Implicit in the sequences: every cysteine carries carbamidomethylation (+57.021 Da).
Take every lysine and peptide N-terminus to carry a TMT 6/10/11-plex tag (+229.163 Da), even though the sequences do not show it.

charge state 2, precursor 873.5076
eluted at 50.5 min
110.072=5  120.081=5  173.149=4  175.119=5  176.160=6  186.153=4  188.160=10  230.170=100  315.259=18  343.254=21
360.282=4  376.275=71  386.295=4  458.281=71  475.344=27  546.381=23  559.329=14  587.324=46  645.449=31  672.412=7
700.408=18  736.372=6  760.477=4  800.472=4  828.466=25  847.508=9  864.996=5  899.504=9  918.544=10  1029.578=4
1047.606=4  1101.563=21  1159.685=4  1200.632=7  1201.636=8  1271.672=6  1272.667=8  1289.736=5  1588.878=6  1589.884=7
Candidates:
- LDELQASDVAVK: almost certain, 99%
Modifications: only the fixed ones
Calculated monoisotopic mass: 1744.9977 Da
Precursor mass error: +1.7 ppm
Intensity explained: 88%
Backbone bonds with an ion: 11 of 11
Assigned peaks:
  376.275 y1
  475.344 y2
  546.381 y3
  645.449 y4
  760.477 y5
  847.508 y6
  918.544 y7
  1159.685 y9
  343.254 b1
  458.281 b2
  587.324 b3
  700.408 b4
  828.466 b5
  899.504 b6
  1101.563 b8
  1200.632 b9
  1271.672 b10
  1029.578 y8-NH3
  315.259 a1
  559.329 a3
  672.412 a4
  800.472 a5
  864.996 precursor-NH3++
  230.170 intact tag
  1201.636 b9 iso1
  1272.667 b10 iso1

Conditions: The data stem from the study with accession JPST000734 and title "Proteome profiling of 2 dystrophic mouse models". The specimen is from Mus musculus. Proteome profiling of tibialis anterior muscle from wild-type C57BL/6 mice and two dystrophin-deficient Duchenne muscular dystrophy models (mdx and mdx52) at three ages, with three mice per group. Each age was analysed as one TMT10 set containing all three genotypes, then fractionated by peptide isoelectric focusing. Digestion enzyme: trypsin. Precursors were fragmented using HCD; instrument: Q Exactive.